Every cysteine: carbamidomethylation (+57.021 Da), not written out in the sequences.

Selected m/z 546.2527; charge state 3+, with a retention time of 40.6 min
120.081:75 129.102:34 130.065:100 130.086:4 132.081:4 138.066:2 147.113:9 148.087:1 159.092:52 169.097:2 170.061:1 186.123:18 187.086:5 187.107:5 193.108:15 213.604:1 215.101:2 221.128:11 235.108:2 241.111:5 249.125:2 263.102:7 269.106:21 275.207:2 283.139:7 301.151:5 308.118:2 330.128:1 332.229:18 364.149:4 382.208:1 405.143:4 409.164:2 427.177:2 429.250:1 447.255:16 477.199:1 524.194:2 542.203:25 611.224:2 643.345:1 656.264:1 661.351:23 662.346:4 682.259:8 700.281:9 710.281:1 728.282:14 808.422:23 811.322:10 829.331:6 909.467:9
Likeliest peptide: HMGTDWTFDVDGKK, high, 99%
Modified residues: none; Explained intensity: 71%; Bond coverage: 10 of 13; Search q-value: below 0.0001; From protein: Chaperone protein DnaK (dnaK_2, A0A4Y4B644)
Ions assigned:
120.081,imm F
129.102,y1-H2O+
130.086,y1-NH3+
147.113,y1+
159.092,imm W
186.123,internal-GK
187.107,internal-DV-CO
215.101,internal-DV
221.128,internal-TF-CO
235.108,internal-FD-CO
241.111,a2+
249.125,internal-TF
263.102,internal-FD
269.106,b2+
275.207,y2+
301.151,internal-DGK
308.118,b3-H2O+
330.128,internal-DVD
332.229,y3+
364.149,internal-TFD
405.143,internal-MGTD
409.164,b4-H2O+
427.177,b4+
429.250,y4-H2O+
447.255,y4+
477.199,internal-FDVD
524.194,b5-H2O+
542.203,b5+
643.345,y6-H2O+
661.351,y6+
728.282,b6+
808.422,y7+
811.322,b7-H2O+
829.331,b7+
909.467,y8+

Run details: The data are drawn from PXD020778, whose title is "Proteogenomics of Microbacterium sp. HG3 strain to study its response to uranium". Organism(s): Microbacterium sp. Sample details: strain: HG3. Digestion was done with trypsin. Instrument: Q Exactive HF.